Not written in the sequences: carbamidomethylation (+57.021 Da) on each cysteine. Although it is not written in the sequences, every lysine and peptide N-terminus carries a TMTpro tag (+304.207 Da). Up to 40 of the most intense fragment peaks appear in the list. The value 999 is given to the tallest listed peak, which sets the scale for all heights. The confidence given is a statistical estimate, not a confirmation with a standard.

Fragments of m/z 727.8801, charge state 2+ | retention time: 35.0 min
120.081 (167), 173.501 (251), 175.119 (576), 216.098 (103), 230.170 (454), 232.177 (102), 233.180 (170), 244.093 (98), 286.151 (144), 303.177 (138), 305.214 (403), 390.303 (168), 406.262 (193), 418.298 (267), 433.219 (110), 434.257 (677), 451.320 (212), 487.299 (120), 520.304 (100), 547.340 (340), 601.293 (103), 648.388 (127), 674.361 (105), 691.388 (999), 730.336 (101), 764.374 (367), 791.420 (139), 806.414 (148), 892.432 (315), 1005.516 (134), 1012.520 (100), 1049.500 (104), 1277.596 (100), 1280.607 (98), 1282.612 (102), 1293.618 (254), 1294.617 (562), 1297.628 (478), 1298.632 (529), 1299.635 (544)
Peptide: TNEDQLFQR
Est. probability: 99%
PTMs: only the fixed ones | Chemical formula: C56[13C]7H100N16[15N]2O21 | Share of listed intensity explained: 39% | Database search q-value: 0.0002 | Protein's organism: Rattus norvegicus | Neutral mass: 1453.746 Da
Peak identities: 120.081: immonium F | 175.119: y1 | 286.151: y2-17 | 303.177: y2 | 305.214: tag ion | 406.262: b1 | 433.219: y3-17 | 520.304: b2 | 674.361: y5-17 | 691.388: y5 | 764.374: b4 | 806.414: y6 | 892.432: b5 | 1005.516: b6 | 1049.500: y8

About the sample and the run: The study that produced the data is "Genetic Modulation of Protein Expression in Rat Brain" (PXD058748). Material from Rattus norvegicus was analysed. Sample conditions: material: whole brain. The digesting enzyme was trypsin. Peptides were fragmented with HCD and the spectra were recorded on Orbitrap Fusion.